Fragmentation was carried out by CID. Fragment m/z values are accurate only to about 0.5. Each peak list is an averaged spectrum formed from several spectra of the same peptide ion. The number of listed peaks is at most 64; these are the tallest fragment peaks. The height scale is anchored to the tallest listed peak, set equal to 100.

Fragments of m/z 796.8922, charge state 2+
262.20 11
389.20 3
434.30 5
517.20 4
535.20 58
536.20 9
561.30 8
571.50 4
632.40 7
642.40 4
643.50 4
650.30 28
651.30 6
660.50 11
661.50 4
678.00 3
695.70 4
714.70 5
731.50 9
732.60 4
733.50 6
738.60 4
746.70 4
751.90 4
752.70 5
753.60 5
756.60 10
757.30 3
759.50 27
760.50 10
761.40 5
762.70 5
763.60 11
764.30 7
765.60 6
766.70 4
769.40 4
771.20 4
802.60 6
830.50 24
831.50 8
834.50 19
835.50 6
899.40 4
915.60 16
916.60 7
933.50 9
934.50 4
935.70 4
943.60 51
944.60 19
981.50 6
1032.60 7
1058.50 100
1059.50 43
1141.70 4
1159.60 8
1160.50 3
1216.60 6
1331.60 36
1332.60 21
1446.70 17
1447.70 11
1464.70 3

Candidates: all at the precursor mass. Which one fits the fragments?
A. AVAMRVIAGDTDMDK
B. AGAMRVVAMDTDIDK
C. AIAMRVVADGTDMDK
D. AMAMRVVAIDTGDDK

D.

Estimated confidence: confident
Fragment assignments: y2 = 262.20, y4 = 434.30, y5 = 535.20, y6 = 650.30, y8 = 834.50, y9 = 933.50, y10 = 1032.60, b5 = 561.30, b7 = 759.50, b8 = 830.50, b9 = 943.60, b10 = 1058.50, b11 = 1159.60, b12 = 1216.60, b13 = 1331.60, b14 = 1446.70, b6-H2O = 642.40, b11-H2O = 1141.70, a6 = 632.40, a7 = 731.50, a9 = 915.60, b6 or y12 2+ = 660.50, y5 isotope = 536.20, y6 isotope = 651.30, b7 isotope = 760.50, b8 isotope = 831.50, y8 isotope = 835.50, y9 isotope = 934.50, b9 isotope = 944.60, b10 isotope = 1059.50, b11 isotope = 1160.50, b13 isotope = 1332.60, b14 isotope = 1447.70